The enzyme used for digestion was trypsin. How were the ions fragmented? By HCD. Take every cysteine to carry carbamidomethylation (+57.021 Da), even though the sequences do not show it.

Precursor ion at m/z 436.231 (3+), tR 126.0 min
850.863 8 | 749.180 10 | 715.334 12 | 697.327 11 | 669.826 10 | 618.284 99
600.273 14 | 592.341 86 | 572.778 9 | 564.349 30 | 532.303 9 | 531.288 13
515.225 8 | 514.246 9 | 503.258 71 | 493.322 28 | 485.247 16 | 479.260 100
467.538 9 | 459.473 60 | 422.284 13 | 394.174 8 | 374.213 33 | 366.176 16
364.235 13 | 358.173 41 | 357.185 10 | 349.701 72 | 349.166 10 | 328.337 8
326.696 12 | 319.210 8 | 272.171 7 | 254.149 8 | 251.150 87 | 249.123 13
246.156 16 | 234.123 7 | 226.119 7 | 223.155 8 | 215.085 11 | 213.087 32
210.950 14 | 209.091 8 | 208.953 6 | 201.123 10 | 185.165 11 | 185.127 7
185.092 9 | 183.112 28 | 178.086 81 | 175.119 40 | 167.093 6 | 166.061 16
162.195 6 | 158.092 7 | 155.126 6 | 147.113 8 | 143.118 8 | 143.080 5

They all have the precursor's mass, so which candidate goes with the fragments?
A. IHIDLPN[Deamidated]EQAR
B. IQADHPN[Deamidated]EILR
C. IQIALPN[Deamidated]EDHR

A - IHIDLPN[Deamidated]EQAR.

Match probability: 99%
Annotated peaks: 479.26 (b4), 618.28 (y5), 251.15 (b2), 592.34 (b5), 503.26 (y4), 358.17 (y6^2), 175.12 (y1), 374.21 (y3), 213.09 (internal PN[Deamidated]), 564.35 (a5), 485.25 (y4-H2O), 366.18 (internal HID), 246.16 (y2), 600.27 (y5-H2O), 364.24 (b3), 715.33 (y6), 697.33 (y6-H2O), 349.17 (y6-H2O^2), 357.19 (y3-NH3), 185.09 (internal PN[Deamidated]-CO), 223.16 (a2), 158.09 (y1-NH3)